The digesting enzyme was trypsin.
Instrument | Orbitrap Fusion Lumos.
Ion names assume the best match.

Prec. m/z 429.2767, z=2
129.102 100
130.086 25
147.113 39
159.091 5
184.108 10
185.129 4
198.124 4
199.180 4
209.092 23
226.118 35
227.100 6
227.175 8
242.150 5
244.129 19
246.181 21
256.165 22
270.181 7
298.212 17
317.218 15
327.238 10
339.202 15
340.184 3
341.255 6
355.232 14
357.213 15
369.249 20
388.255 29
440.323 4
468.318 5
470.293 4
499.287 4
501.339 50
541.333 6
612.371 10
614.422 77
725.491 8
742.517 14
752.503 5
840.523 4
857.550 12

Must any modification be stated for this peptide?
The answer is no.

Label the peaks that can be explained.
* 147.113 = y1 +K
* 246.181 = y2 +V
* 317.218 = y3 +A
* 388.255 = y4 +A
* 501.339 = y5 +L
* 614.422 = y6 +L
* 742.517 = y7 +K
* 244.129 = b2 +DK
* 357.213 = b3 +L
* 470.293 = b4 +L
* 541.333 = b5 +A
* 612.371 = b6 +A
* 129.102 = y1-H2O
* 130.086 = y1-NH3
* 725.491 = y7-NH3
* 226.118 = b2-H2O
* 227.100 = b2-NH3
* 339.202 = b3-H2O
* 340.184 = b3-NH3
* 857.550 = parent
* 185.129 = int LA
* 199.180 = int LL-CO
* 227.175 = int LL
* 242.150 = int AAV
* 256.165 = int LAA
* 298.212 = int LLA
* 355.232 = int LAAV
* 369.249 = int LLAA

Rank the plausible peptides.
DKLLAAVK (0.99)